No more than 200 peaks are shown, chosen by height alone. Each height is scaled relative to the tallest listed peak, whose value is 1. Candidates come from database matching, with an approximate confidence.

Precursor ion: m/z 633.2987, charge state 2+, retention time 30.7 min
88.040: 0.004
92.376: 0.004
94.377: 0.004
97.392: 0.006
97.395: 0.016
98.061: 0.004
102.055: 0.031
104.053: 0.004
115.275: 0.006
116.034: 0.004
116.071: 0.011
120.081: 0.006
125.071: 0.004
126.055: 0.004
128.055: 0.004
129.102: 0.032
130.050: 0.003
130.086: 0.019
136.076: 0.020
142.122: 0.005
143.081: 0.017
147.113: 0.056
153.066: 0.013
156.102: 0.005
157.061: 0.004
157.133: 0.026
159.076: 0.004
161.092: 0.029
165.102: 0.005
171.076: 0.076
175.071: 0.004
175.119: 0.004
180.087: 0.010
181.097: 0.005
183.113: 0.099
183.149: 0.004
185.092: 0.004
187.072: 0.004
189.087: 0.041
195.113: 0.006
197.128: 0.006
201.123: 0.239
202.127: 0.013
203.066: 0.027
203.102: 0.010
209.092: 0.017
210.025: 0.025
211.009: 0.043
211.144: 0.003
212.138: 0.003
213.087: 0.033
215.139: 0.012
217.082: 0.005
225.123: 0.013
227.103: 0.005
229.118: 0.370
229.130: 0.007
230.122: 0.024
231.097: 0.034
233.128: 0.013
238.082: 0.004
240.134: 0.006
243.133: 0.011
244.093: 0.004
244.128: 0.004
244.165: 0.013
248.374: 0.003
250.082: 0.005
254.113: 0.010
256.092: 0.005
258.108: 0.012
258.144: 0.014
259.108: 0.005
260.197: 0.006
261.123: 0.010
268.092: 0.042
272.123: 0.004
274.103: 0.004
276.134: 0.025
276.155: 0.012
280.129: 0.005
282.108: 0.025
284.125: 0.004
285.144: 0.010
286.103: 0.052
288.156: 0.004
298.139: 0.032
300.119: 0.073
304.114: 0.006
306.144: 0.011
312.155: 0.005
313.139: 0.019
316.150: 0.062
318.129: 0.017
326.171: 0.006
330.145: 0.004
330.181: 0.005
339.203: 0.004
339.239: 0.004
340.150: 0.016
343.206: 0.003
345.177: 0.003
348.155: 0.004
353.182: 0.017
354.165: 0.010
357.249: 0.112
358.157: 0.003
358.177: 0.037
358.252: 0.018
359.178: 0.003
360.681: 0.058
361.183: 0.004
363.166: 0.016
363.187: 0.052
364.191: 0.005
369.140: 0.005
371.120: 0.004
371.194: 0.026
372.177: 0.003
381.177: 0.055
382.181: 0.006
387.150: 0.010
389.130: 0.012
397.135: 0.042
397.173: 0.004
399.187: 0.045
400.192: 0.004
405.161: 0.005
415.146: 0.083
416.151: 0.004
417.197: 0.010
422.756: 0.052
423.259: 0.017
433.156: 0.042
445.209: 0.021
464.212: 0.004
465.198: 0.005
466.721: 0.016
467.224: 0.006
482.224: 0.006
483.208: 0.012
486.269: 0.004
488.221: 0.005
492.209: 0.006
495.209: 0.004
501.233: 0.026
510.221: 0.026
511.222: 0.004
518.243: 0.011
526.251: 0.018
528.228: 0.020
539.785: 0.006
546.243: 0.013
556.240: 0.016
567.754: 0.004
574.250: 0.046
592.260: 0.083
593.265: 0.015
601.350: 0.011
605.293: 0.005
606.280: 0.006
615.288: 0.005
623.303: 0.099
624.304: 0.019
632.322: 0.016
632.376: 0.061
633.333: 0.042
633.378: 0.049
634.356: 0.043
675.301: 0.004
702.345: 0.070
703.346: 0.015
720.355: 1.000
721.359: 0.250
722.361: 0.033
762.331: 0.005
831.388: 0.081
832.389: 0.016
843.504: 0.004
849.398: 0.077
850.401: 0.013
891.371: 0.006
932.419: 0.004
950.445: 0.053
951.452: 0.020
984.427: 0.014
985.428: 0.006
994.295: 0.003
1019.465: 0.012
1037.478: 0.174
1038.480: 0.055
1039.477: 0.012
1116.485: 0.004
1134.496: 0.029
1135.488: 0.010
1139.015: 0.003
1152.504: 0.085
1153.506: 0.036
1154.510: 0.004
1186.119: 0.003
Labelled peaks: 147.113 y1; 276.155 y2; 363.187 y3; 526.251 y4; 623.303 y5; 312.155 y5 2+; 720.355 y6; 360.681 y6 2+; 849.398 y7; 950.445 y8; 1037.478 y9; 1152.504 y10; 229.118 b2; 316.150 b3; 417.197 b4; 546.243 b5; 129.102 y1-H2O; 130.086 y1-NH3; 258.144 y2-H2O; 345.177 y3-H2O; 605.293 y5-H2O; 606.280 y5-NH3; 702.345 y6-H2O; 831.388 y7-H2O; 466.721 y8-H2O 2+; 1019.465 y9-H2O; 1134.496 y10-H2O; 567.754 y10-H2O 2+; 298.139 b3-H2O; 399.187 b4-H2O; 528.228 b5-H2O; 201.123 a2; 288.156 a3; 518.243 a5; 161.092 int. ST-CO; 171.076 int. ST-H2O; 175.071 int. DS-CO; 189.087 int. ST; 195.113 int. PP; 203.066 int. DS; 203.102 int. TE-CO; 209.092 int. EP-H2O; 213.087 int. TE-H2O; 217.082 int. SE; 227.103 int. EP; 231.097 int. TE; 233.128 int. PY-CO; 261.123 int. PY; 286.103 int. DST-H2O; 300.119 int. STE-H2O; 304.114 int. DST; 318.129 int. STE; 330.145 int. PYS-H2O; 348.155 int. PYS; 358.177 int. PPY; 433.156 int. DSTE; 445.209 int. PPYS; 574.250 int. PPYSE; 88.040 imm(D); 102.055 imm(E); 136.076 imm(Y); 202.127 a2 iso1; 230.122 b2 iso1; 359.178 int. PPY iso1; 361.183 y6 2+ iso1; 364.191 y3 iso1; 400.192 b4-H2O iso1; 467.224 y8-H2O 2+ iso1; 624.304 y5 iso1; 703.346 y6-H2O iso1; 721.359 y6 iso1; 722.361 y6 iso2; 832.389 y7-H2O iso1; 850.401 y7 iso1; 951.452 y8 iso1; 1038.480 y9 iso1; 1039.477 y9 iso2; 1153.506 y10 iso1; 1154.510 y10 iso2
Interpretation: IDSTEPPYSEK, probability 0.99
Molecular formula: C55H84N12O22
Monoisotopic mass: 1264.5823 Da
Precursor mass error: +0.4 ppm
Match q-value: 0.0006
Protein: Elongation factor 1-alpha (PLOB_00001276, A0ABN8Q5G7)
Location: 155-165
Organism: Porites lobata
Precursor neutral mass: 1264.583 Da

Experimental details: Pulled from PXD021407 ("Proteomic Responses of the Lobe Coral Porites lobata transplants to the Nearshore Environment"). Sample: Porites lobata. The sample was digested using trypsin. Fragmentation: HCD; instrument: Q Exactive.